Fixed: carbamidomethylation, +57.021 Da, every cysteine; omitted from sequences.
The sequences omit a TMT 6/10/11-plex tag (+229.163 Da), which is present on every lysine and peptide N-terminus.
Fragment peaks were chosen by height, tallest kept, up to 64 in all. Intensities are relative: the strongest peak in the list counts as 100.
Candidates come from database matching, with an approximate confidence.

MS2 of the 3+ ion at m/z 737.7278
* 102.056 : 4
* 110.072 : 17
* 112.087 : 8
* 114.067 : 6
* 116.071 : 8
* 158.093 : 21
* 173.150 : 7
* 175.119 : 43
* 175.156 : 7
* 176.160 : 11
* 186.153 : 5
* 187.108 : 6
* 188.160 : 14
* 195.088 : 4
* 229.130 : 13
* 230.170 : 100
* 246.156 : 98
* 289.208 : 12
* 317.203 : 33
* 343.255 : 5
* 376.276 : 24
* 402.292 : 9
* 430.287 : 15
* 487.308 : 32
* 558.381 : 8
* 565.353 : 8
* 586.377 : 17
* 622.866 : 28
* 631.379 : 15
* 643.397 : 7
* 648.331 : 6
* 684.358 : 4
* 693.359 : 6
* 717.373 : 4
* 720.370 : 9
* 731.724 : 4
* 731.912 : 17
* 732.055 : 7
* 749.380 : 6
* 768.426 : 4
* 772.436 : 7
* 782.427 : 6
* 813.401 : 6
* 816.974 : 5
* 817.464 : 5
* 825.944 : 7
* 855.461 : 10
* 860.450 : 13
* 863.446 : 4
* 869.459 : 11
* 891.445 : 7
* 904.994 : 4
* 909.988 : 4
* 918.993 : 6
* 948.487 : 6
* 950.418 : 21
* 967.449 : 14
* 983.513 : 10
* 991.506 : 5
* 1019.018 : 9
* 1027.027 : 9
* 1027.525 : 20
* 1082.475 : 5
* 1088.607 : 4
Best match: SLGVGEKDW(diox)TSSVEAR
Probability correct: 90%
Mods: dioxidation on W9
Chemical formula: C89[13C]8H157N23[15N]2O33
Calculated monoisotopic mass: 2210.1585 Da
Explained intensity: 72%
Order taken from the database: none
What each peak is: 102.06 = imm E; 112.09 = imm R-NH3; 158.09 = y1-NH3+; 175.12 = y1+; 187.11 = int SV; 229.13 = y2-NH3+; 230.17 = whole tag; 246.16 = y2+; 289.21 = a1+; 317.20 = b1+; 402.29 = a2+; 430.29 = b2+; 487.31 = b3+; 558.38 = a4+; 565.35 = b7++; 586.38 = b4+; 622.87 = b8++; 643.40 = b5+; 648.33 = y6+; 720.37 = y10++; 731.72 = parent-H2O+++; 732.06 = parent-NH3+++; 749.38 = y7+; 772.44 = b6+; 782.43 = b10++; 813.40 = y12++; 825.94 = b11++; 860.45 = b12-H2O++; 869.46 = b12++; 891.45 = y14++; 909.99 = b13-H2O++; 918.99 = b13++; 950.42 = y8-NH3+; 967.45 = y8+; 983.51 = b14++; 1082.48 = y9+

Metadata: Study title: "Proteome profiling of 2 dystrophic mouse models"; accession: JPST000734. Source organism: Mus musculus. The sample: strain: C57BL/6 background; material: tibialis anterior muscle; health: mixed: healthy and Duchenne muscular dystrophy models; time: 16 weeks of age; multiplexed genotypes: wild type, mdx, mdx52 (3 mice each); fraction: IEF fraction 57. Enzyme: trypsin. The peptide ions were fragmented by HCD; the mass spectrometer was Q Exactive.